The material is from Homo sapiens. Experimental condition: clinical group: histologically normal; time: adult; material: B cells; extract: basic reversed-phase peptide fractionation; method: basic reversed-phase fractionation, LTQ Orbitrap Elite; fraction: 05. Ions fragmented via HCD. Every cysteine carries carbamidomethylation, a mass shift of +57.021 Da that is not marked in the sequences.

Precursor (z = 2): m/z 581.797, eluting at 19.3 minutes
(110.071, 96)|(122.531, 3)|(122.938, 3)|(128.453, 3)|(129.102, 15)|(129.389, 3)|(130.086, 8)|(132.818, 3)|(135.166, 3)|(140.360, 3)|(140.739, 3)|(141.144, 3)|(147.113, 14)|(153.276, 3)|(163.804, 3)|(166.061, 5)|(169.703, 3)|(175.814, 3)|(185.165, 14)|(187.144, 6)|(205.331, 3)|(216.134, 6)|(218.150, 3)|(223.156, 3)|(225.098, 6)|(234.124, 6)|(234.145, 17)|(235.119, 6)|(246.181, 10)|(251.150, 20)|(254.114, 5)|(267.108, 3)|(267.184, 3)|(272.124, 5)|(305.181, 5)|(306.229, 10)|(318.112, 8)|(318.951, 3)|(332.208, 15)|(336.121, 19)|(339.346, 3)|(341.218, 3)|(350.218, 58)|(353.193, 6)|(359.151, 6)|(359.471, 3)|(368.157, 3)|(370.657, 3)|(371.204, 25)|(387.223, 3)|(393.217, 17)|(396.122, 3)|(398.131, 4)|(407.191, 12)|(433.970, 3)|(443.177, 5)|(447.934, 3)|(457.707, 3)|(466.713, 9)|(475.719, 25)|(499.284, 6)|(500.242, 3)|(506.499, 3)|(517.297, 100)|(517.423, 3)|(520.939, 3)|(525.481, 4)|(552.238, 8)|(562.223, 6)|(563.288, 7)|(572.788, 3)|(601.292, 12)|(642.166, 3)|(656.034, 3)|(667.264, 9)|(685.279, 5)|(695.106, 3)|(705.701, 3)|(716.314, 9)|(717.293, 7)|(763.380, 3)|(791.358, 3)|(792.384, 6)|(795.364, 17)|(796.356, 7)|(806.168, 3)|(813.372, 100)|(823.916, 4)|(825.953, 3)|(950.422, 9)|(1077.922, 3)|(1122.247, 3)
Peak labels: y1 +K = 147.113 | y2 +S = 234.145 | y3 +H = 371.204 | y4 +E = 500.242 | y5 +T = 601.292 | y6 +D = 716.314 | y7 +P = 813.372 | y7++ = 407.191 | y8 +H = 950.422 | y8++ = 475.719 | b3 +VLH = 350.218 | b7 = 792.384 | y1-H2O = 129.102 | y1-NH3 = 130.086 | y2-H2O = 216.134 | y3-H2O = 353.193 | y7-H2O = 795.364 | y7-NH3 = 796.356 | y8-H2O++ = 466.713 | b3-H2O = 332.208 | a2 = 185.165 | precursor-H2O++ = 572.788 | int(LH-CO) = 223.156 | int(HS) = 225.098 | int(HP) = 235.119 | int(LH) = 251.150 | int(EH) = 267.108 | int(TEH) = 368.157 | int(PDTE) = 443.177 | int(PDTEHS) = 667.264 | Imm-H = 110.071
Call: VLHPDTEHSK
Probability correct: 99%
PTMs: none; Elemental formula: C50H79N15O17; Bond coverage: 8 of 9; Source protein: RNA-binding protein 28 (RBM28, Q9NW13); Taxon: Homo sapiens